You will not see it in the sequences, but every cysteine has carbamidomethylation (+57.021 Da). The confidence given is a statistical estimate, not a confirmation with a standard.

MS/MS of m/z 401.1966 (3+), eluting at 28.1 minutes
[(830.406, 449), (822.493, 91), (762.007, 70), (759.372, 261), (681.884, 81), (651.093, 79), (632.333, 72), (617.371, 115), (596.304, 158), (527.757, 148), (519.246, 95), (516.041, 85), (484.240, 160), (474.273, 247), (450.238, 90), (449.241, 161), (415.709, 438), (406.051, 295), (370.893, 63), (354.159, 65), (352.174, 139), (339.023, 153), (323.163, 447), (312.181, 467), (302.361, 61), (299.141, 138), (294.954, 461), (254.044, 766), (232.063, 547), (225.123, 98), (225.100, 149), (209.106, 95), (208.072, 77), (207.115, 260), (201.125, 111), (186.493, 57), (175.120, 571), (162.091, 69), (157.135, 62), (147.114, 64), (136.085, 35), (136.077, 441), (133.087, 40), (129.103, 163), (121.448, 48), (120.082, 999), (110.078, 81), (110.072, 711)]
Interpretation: FSHAYFHHR
Estimated probability: 0.99
Could also be: nothing close
Mods: none
Formula: C57H72N18O12
Calculated monoisotopic mass: 1200.5577 Da
Backbone bonds with an ion: 8 of 8
Organism: Homo sapiens
Observed mass: 1200.568 Da
Residues the ladder does not order: none
Interpreted peaks: 175.12 y1 +R, 312.18 y2 +H, 449.24 y3 +H, 225.12 y3^2, 596.30 y4 +F, 759.37 y5 +Y, 830.41 y6 +A, 415.71 y6^2, 484.24 y7^2 +H, 323.16 y7^3, 527.76 y8^2 +S, 352.17 y8^3, 519.25 y8-17^2, 354.16 b3-18, 207.12 a2, 209.11 int HA, 225.10 int SH, 110.07 immonium H, 120.08 immonium F, 136.08 immonium Y

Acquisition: Sample origin: Homo sapiens. The experiment used HCD for fragmentation.